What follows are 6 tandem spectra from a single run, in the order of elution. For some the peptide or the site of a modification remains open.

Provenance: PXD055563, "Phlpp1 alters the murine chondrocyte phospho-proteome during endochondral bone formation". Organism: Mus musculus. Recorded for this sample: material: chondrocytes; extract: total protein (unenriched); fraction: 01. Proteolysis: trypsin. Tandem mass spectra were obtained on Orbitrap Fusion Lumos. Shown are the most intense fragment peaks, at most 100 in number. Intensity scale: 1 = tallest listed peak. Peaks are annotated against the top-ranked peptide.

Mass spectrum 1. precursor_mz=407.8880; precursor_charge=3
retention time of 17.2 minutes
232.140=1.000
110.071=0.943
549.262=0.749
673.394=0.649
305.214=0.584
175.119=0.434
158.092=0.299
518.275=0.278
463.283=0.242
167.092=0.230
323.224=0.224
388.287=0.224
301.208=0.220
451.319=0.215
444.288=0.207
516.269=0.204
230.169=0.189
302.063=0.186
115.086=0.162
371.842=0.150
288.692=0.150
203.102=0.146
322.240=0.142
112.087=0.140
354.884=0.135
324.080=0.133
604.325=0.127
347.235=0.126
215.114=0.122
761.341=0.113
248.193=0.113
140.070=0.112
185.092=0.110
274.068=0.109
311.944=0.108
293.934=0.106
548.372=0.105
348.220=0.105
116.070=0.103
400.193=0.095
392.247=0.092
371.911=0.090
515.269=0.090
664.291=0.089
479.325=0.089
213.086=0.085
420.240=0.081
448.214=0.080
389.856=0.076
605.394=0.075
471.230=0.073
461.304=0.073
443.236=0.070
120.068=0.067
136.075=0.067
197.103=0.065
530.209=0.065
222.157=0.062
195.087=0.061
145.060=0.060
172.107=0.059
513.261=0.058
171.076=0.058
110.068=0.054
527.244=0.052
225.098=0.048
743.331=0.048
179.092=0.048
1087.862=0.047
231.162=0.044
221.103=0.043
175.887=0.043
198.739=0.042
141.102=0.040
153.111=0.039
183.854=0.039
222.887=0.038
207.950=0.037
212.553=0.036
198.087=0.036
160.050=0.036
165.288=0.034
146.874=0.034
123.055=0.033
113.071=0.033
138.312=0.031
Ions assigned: {"175.119": "y1 +R", "232.140": "y2 +G", "448.214": "y4 +TD", "549.262": "y5 +T", "664.291": "y6 +N[Deamidated]", "761.341": "y7 +P", "231.162": "b1++ +[TMTpro]-R", "673.394": "b3 +PN[Deamidated]", "158.092": "y1-NH3", "215.114": "y2-NH3", "743.331": "y7-H2O", "515.269": "b7-H2O++", "530.209": "PN[Deamidated]TTD internal", "112.087": "imm(R-NH3)", "305.214": "cleaved tag"}
Potential peptides:
1) [TMTpro]-RPN[Deamidated]TTDGR, 99%

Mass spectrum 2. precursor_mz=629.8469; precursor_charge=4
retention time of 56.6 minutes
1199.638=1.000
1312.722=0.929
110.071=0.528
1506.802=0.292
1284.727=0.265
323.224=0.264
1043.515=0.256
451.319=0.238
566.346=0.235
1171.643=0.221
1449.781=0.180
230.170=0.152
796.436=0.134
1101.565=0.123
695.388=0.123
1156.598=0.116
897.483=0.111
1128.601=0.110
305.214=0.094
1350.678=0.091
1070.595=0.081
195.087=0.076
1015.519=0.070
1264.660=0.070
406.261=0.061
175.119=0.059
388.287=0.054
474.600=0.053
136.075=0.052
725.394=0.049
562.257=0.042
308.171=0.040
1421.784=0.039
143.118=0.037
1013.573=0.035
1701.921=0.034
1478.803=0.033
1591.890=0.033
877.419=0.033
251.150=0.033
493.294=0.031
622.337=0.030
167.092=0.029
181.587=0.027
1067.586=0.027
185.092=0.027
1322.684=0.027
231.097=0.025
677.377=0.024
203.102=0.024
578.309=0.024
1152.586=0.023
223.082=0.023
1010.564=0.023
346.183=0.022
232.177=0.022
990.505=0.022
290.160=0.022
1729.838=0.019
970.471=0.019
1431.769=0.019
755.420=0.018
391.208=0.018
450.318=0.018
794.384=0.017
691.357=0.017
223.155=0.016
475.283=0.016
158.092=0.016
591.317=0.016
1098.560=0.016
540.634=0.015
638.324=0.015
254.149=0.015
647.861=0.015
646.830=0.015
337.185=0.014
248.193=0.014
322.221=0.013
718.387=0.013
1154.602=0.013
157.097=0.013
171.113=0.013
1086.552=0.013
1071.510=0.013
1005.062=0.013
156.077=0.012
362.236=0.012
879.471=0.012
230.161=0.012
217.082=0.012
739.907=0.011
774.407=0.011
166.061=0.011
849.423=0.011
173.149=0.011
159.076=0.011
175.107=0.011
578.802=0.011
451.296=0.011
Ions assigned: no assignments
Potential peptides: no confident match

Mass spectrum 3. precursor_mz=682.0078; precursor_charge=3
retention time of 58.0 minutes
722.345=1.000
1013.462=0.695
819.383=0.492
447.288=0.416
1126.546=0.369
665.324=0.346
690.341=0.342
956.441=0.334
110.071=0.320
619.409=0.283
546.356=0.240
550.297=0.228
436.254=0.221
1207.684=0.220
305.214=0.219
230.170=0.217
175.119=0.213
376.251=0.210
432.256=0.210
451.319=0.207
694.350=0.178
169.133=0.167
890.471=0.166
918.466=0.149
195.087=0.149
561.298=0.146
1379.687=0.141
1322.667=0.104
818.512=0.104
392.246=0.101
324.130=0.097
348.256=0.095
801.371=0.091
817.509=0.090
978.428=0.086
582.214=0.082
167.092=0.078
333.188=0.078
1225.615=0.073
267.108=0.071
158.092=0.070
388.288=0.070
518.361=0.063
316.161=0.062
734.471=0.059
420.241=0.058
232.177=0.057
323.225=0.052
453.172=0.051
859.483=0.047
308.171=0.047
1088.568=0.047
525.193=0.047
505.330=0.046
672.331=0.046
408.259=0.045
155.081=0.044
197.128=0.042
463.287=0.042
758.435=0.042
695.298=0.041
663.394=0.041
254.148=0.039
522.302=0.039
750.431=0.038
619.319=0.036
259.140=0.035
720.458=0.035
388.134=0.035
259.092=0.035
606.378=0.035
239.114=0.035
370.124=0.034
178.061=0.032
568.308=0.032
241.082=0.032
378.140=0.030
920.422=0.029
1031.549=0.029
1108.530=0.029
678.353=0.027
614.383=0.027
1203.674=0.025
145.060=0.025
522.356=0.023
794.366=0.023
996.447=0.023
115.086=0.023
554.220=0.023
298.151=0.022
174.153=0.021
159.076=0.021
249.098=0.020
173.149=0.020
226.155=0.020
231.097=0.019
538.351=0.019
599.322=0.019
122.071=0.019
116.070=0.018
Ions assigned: {"175.119": "y1 +R", "333.188": "y3 +GT", "432.256": "y4 +V", "561.298": "y5 +E", "690.341": "y6 +E", "956.441": "y8 +HE", "1013.462": "y9 +G", "1126.546": "y10 +L", "1322.667": "y12 +PV", "1379.687": "y13 +G", "436.254": "b1 +[TMTpro]-M", "550.297": "b2 +N", "665.324": "b3 +N[Deamidated]", "722.345": "b4 +G", "918.466": "b6 +PV", "1031.549": "b7 +L", "1088.568": "b8 +G", "158.092": "y1-NH3", "259.140": "y2-NH3", "316.161": "y3-NH3", "672.331": "y6-H2O", "801.371": "y7-H2O", "1108.530": "y10-H2O", "408.259": "a1", "522.302": "a2", "694.350": "a4", "890.471": "a6", "155.081": "GP internal", "159.076": "GT internal", "167.092": "GH-CO internal", "169.133": "PV-CO internal", "195.087": "GH internal", "197.128": "PV internal", "231.097": "EE-CO internal", "239.114": "HE-CO internal", "241.082": "EE-H2O internal", "249.098": "HE-H2O internal", "254.148": "GPV internal", "259.092": "EE internal", "267.108": "HE internal", "308.171": "LGH internal", "324.130": "GHE internal", "370.124": "EEE-H2O internal", "388.134": "EEE internal", "453.172": "GHEE internal", "525.193": "HEEE internal", "110.071": "imm(H)", "305.214": "cleaved tag"}
Potential peptides:
1) [TMTpro]-MNN[Deamidated]GPVLGHEEEVGTR, 99%

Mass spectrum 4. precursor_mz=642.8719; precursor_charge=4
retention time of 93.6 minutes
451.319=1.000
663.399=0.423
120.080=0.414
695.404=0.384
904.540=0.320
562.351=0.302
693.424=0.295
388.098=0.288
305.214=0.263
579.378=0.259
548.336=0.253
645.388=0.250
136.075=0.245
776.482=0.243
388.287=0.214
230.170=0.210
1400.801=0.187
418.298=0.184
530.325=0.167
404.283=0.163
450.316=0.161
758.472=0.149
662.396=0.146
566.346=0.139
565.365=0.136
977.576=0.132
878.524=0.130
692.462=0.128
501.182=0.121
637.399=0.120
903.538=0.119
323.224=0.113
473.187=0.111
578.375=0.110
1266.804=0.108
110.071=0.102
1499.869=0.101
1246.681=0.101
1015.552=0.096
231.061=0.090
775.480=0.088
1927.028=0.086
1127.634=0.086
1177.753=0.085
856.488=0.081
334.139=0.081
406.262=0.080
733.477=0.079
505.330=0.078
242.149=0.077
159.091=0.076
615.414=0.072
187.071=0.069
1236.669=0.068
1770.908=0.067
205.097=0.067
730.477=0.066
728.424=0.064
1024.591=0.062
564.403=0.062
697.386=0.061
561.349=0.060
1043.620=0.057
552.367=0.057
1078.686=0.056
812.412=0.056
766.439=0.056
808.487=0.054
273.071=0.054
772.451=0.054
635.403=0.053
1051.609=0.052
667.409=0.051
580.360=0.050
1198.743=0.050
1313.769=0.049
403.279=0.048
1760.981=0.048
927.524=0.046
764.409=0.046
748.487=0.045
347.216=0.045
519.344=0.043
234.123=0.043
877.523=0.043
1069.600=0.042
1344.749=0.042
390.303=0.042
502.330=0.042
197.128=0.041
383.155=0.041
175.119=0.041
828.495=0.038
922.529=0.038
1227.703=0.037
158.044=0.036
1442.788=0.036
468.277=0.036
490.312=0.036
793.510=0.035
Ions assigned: {"451.319": "y1 +K[TMTpro]", "637.399": "y2 +W", "766.439": "y3 +E", "1198.743": "y4 +K[TMTpro]", "1313.769": "y5 +D", "1400.801": "y6 +S", "1499.869": "y7 +V", "1760.981": "y9 +NF", "548.336": "b2 +K[TMTpro]D", "695.404": "b3 +F", "808.487": "b4 +I", "922.529": "b5 +N", "1069.600": "b6 +F", "530.325": "b2-H2O", "667.409": "a3", "764.409": "SDK[TMTpro]E internal", "120.080": "imm(F)", "159.091": "imm(W)", "305.214": "cleaved tag"}
Potential peptides:
1) K[TMTpro]DFINFVSDK[TMTpro]EWK[TMTpro], 70%
2) [TMTpro]-KDFINFVSDK[TMTpro]EWK[TMTpro], 25%

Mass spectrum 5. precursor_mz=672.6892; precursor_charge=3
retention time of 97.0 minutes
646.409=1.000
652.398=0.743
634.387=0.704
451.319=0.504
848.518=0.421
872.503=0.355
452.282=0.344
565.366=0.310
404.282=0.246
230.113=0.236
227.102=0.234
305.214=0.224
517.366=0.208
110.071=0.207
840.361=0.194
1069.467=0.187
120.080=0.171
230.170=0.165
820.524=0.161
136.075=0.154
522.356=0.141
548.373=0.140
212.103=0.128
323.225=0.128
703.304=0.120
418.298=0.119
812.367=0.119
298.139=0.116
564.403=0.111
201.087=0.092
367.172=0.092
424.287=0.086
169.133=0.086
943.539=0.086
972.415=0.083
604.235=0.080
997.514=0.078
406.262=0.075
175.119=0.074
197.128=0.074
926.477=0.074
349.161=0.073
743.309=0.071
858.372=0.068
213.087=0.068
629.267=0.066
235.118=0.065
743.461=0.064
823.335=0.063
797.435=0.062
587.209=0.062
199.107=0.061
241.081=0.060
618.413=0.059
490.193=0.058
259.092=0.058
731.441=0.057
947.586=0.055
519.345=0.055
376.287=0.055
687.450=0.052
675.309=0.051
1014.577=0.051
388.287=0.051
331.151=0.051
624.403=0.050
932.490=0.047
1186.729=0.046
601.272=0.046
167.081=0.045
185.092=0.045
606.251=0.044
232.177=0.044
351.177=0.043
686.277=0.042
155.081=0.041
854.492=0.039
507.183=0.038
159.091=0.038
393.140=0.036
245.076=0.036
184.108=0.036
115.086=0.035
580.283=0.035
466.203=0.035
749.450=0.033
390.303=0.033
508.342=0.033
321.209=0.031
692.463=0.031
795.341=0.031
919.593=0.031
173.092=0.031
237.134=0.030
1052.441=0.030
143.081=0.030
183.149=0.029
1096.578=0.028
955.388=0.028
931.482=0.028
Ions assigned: {"230.113": "y2 +PN", "367.172": "y3 +H", "580.283": "y5 +NV", "858.372": "y7 +YD", "972.415": "y8 +N", "1069.467": "y9 +P", "452.282": "b1 +[TMTpro]-F", "565.366": "b2 +L", "652.398": "b3 +S", "749.450": "b4 +P", "848.518": "b5 +V", "947.586": "b6 +V", "212.103": "y2-H2O", "213.087": "y2-NH3", "349.161": "y3-H2O", "840.361": "y7-H2O", "955.388": "y8-NH3", "1052.441": "y9-NH3", "634.387": "b3-H2O", "731.441": "b4-H2O", "424.287": "a1", "624.403": "a3", "820.524": "a5", "919.593": "a6", "351.177": "NVH internal", "393.140": "NYD internal", "466.203": "DNVH internal", "490.193": "PNYD internal", "507.183": "NYDN internal", "604.235": "PNYDN internal", "703.304": "PNYDNV internal", "110.071": "imm(H)", "120.080": "imm(F)", "136.075": "imm(Y)", "305.214": "cleaved tag"}
Potential peptides:
1) [TMTpro]-FLSPVVPNYDNVHPN, 99%

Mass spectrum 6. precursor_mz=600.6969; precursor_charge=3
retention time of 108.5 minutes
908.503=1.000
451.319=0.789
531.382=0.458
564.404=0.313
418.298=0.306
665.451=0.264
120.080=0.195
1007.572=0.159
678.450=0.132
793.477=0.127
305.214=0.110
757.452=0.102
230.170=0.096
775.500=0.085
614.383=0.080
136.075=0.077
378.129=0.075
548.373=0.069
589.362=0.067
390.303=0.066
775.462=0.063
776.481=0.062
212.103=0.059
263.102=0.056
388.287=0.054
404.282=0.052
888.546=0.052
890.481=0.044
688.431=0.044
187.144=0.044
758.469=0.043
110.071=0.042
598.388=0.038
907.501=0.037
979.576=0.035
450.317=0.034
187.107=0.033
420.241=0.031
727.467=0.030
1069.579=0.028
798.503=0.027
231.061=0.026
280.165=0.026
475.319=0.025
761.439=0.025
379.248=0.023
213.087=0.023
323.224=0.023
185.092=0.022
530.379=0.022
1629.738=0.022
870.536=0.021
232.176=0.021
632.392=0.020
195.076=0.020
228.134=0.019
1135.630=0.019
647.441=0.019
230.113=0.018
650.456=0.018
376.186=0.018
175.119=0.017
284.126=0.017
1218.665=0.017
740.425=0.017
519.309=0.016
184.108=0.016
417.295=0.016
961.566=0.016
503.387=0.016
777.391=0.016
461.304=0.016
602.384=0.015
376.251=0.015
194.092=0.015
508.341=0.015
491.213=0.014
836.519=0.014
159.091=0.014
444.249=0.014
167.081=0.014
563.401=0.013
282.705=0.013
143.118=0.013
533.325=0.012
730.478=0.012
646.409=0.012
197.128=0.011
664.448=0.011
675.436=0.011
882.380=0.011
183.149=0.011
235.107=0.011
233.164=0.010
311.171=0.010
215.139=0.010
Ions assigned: {"451.319": "y1 +K[TMTpro]", "564.404": "y2 +L", "282.705": "y2++", "665.451": "y3 +T", "418.298": "b1 +[TMTpro]-L", "531.382": "b2 +L", "678.450": "b3 +F", "793.477": "b4 +N[Deamidated]", "908.503": "b5 +D", "1007.572": "b6 +V", "1135.630": "b7 +Q", "647.441": "y3-H2O", "775.500": "y4-H2O", "776.481": "y4-NH3", "775.462": "b4-H2O", "1218.665": "b8-H2O", "390.303": "a1", "503.387": "a2", "650.456": "a3", "979.576": "a6", "187.144": "TL-CO internal", "197.128": "TL-H2O internal", "212.103": "QT-H2O internal", "215.139": "TL internal", "228.134": "VQ internal", "230.113": "QT internal", "231.061": "N[Deamidated]D internal", "235.107": "FN[Deamidated]-CO internal", "263.102": "FN[Deamidated] internal", "376.186": "LFN[Deamidated] internal", "378.129": "FN[Deamidated]D internal", "491.213": "LFN[Deamidated]D internal", "120.080": "imm(F)", "305.214": "cleaved tag"}
Potential peptides:
1) [TMTpro]-LLFN[Deamidated]DVQTLK[TMTpro], 99%